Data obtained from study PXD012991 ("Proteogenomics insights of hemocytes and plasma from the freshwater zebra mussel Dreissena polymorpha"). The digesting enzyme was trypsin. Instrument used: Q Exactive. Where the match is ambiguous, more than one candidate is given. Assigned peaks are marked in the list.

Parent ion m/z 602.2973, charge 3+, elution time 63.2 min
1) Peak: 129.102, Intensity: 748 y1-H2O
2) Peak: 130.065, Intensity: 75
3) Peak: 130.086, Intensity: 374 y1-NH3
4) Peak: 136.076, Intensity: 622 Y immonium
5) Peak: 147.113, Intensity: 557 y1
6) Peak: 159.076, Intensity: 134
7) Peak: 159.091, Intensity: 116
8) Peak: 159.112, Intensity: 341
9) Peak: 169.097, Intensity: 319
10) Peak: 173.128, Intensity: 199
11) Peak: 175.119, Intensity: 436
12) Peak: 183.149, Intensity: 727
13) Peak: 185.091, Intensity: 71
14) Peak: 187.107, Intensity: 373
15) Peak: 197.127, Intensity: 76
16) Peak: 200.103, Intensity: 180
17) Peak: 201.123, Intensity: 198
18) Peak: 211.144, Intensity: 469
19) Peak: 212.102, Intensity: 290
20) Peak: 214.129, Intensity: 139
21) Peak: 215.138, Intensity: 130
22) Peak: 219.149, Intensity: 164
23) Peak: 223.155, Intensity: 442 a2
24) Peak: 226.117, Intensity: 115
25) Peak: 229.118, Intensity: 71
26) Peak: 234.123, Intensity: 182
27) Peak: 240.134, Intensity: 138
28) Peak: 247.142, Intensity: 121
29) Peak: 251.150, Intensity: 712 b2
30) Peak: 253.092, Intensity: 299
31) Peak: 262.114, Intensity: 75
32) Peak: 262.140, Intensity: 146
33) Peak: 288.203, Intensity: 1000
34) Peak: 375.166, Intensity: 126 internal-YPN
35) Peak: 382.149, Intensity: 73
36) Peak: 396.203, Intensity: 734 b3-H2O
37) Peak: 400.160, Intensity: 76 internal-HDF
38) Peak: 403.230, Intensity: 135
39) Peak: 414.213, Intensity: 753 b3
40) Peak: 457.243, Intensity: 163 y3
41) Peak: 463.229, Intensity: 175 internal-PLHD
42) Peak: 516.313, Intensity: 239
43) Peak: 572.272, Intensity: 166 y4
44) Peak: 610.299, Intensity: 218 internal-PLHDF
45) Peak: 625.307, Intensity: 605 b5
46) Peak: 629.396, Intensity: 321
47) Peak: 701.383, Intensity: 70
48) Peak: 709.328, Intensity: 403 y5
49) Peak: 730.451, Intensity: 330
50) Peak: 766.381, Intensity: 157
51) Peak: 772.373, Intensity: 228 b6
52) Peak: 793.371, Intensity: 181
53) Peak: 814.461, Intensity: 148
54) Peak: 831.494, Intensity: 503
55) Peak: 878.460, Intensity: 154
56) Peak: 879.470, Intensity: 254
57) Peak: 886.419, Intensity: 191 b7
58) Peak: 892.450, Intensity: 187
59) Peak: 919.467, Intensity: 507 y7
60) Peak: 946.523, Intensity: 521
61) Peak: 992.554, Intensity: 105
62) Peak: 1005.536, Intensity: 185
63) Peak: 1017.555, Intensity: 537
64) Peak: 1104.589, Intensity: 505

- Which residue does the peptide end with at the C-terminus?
  That is lysine (K).

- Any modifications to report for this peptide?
  None.

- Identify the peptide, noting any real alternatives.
  1) HLYPNFNPLHDFYK [very high]

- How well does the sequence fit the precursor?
  The m/z should be 602.2984 in theory, so the error is -1.8 ppm.

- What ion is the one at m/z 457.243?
  At m/z 457.243: y3, corresponding to the last 3 residues (FYK), charge 1+.

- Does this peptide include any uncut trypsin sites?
  No.